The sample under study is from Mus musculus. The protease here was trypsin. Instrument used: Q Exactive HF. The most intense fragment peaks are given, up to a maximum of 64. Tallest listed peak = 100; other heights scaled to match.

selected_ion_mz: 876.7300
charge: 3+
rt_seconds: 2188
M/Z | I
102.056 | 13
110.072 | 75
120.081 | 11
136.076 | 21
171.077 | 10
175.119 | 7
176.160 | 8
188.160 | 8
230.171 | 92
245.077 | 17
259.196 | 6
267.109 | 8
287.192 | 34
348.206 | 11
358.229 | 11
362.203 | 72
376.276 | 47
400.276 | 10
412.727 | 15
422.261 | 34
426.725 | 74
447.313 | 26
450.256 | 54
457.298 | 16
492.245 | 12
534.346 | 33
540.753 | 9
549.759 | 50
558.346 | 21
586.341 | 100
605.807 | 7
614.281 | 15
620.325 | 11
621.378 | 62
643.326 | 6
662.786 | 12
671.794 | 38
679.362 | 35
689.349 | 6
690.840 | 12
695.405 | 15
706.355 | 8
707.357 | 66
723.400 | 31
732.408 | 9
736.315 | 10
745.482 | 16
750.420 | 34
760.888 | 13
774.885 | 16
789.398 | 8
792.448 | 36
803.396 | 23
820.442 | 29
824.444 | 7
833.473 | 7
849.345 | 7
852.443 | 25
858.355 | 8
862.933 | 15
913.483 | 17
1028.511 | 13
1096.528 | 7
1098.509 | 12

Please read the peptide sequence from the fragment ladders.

The precursor, m/z 876.7300 with charge state 3+, has neutral mass 2627.168 Da.

y ions in order from the C-terminus, measured from water plus a proton (19.018):
y1 376.276: +357.258 = K(+229.16)
y2 447.313: +71.037 = A
y3 534.346: +87.033 = S
y4 621.378: +87.032 = S
y5 750.420: +129.042 = E
y6 913.483: +163.063 = Y
y7 1028.511: +115.028 = D
Gap from the last y ion to MH+: 1599.66 = unidentified residues

Start at 1.007 (a proton) and follow the b series from the N-terminus:
b1 287.192: +286.185 = G with the terminal +229.16
b2 400.276: +113.084 = L/I
b3 457.298: +57.022 = G
b4 586.341: +129.043 = E
b5 723.400: +137.059 = H
b6 852.443: +129.043 = E
b8 1098.509: +246.066 = perhaps D + M (order unknown)

Across the two ladders, b 1098.509 to the complement of y 1028.511: 502.16 = unidentified residues

Combined: (tmt)-GLGEHE(246.066 Da)(502.16 Da)DYESSAK(tmt). These steps give only the mass of each gap. Leu and Ile weigh the same, so both are written L.

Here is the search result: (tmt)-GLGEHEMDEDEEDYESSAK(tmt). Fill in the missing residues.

246.066 = MD (calculated 246.067)
502.16 = EDEE (calculated 502.155)
Whole peptide: calculated 2627.159 Da, measured 2627.168.

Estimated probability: 0.99
Fragment annotation: 102.056 -> imm(E), 110.072 -> imm(H), 136.076 -> imm(Y), 230.171 -> whole tag, 245.077 -> DE internal, 259.196 -> a1, 267.109 -> EH internal, 287.192 -> b1, 362.203 -> b5^2, 376.276 -> y1, 400.276 -> b2, 426.725 -> b6^2, 447.313 -> y2, 457.298 -> b3, 492.245 -> b7^2, 534.346 -> y3, 540.753 -> b8-H2O^2, 549.759 -> b8^2, 558.346 -> a4, 586.341 -> b4, 614.281 -> b9^2, 621.378 -> y4, 662.786 -> b10-H2O^2, 671.794 -> b10^2, 695.405 -> a5, 723.400 -> b5, 732.408 -> y5-H2O, 736.315 -> b11^2, 750.420 -> y5, 824.444 -> a6, 849.345 -> b13-H2O^2, 852.443 -> b6, 858.355 -> b13^2, 913.483 -> y6, 1028.511 -> y7, 1098.509 -> b8